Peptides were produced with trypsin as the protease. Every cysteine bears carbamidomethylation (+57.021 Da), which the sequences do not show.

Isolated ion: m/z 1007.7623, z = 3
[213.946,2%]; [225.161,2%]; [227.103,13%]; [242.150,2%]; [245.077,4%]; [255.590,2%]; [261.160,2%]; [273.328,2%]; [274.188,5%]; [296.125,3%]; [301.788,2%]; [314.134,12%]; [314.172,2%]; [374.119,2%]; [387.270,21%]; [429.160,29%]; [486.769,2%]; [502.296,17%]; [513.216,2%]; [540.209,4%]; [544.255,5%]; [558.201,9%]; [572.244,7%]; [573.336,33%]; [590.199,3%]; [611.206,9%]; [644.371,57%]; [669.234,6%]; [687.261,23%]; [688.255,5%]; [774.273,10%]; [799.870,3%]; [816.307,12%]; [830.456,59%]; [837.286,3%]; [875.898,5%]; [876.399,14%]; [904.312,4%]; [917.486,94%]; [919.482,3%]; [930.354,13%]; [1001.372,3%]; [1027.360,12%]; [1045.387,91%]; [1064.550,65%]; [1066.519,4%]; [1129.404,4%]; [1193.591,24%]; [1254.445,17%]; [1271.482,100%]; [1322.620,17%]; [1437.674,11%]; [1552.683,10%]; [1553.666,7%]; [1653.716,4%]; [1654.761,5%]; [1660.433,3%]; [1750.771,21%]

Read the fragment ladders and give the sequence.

The precursor at m/z 1007.7623 with charge 3+ has a neutral mass of 3020.265 Da.

y series, C-terminal residue first, counted from water plus a proton (19.018):
y2 274.188: +255.170 = a gap that may be R + V (this step gives no order)
y3 387.270: +113.082 = L/I
y4 502.296: +115.026 = D
y5 573.336: +71.040 = A
y6 644.371: +71.035 = A
y7 830.456: +186.085 = W
y8 917.486: +87.030 = S
y9 1064.550: +147.064 = F
y10 1193.591: +129.041 = E
y11 1322.620: +129.029 = E
y13 1552.683: +230.063 = maybe D + D
y14 1653.716: +101.033 = T
y15 1750.771: +97.055 = P
What remains between the final y ion and the whole peptide (MH+)? 1270.50 = an unassigned stretch

b series, N-terminal residue first, counted from a proton (1.007):
b(n) 572.244: +571.237 = an unassigned stretch
b(n) 687.261: +115.017 = D
b(n) 816.307: +129.046 = E
b(n) 930.354: +114.047 = N
b(n) 1045.387: +115.033 = D
b(n) 1271.482: +226.095 = a gap that may be E + P (this step gives no order)

Putting the steps together: <gap 571.237>DEND<gap 226.095>PT<gap 230.063>EEFSWAADL<gap 255.170>. This is not a full sequence. Mass does not tell L from I, so L stands for either.

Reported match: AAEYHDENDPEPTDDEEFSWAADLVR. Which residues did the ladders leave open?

Gap 571.237 -> AAEYH (571.239)
Gap 226.095 -> PE (226.095)
Gap 230.063 -> DD (230.054)
Gap 255.170 -> VR (255.170)
The peptide's calculated mass is 3020.258 Da.

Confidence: 0.99
Fragment matches: 274.188 is y2 +VR, 387.270 is y3 +L, 502.296 is y4 +D, 573.336 is y5 +A, 644.371 is y6 +A, 830.456 is y7 +W, 917.486 is y8 +S, 1064.550 is y9 +F, 1193.591 is y10 +E, 1322.620 is y11 +E, 1437.674 is y12 +D, 1552.683 is y13 +D, 1653.716 is y14 +T, 1750.771 is y15 +P, 875.898 is y15(2+), 572.244 is b5, 687.261 is b6 +D, 816.307 is b7 +E, 930.354 is b8 +N, 1045.387 is b9 +D, 1271.482 is b11 +PE, 314.172 is y6-17(2+), 1027.360 is b9-18, 1254.445 is b11-17, 227.103 is int PE, 245.077 is int DE, 296.125 is int PTD-18, 314.134 is int PTD, 374.119 is int DEE, 429.160 is int PTDD, 558.201 is int PTDDE